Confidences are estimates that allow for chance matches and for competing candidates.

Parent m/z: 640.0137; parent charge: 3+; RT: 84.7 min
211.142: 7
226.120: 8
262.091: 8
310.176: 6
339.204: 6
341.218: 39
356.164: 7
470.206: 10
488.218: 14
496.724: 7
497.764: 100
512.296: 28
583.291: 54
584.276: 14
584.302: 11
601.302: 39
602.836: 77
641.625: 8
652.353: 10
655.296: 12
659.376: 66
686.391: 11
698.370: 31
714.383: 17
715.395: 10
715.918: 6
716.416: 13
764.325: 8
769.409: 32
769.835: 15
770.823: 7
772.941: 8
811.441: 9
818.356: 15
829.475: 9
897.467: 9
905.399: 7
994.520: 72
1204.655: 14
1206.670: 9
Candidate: no reliable match

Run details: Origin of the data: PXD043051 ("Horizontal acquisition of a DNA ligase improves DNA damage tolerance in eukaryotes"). The sample was taken from Adineta vaga. Sample details: material: whole animal soluble protein extract. Enzyme: trypsin. Analysis was carried out on timsTOF Pro.